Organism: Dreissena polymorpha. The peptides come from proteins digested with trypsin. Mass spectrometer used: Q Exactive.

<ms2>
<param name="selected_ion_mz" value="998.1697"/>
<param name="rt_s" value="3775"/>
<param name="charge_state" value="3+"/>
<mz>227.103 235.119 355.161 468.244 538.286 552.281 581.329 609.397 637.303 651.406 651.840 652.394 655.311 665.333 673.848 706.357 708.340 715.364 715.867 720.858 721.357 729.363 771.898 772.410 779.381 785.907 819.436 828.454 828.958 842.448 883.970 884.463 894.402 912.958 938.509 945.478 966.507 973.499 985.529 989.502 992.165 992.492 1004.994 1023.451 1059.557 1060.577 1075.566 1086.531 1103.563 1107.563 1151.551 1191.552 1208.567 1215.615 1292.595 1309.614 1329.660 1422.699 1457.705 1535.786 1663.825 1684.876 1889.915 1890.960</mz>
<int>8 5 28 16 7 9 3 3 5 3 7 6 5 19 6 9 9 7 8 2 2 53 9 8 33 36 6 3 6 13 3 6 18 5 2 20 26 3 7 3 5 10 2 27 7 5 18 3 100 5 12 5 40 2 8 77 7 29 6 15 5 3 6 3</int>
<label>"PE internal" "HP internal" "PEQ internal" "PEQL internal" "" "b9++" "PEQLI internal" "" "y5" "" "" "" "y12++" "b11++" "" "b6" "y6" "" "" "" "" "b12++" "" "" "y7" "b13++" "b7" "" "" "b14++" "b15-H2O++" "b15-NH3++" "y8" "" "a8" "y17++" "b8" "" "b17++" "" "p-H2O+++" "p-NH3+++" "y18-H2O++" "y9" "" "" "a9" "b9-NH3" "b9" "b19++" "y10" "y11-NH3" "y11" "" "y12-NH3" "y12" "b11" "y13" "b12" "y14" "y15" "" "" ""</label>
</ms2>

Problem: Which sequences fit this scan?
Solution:
1. TGIYRDLFHPEQLITGKEDAANNYAR | confident, 99%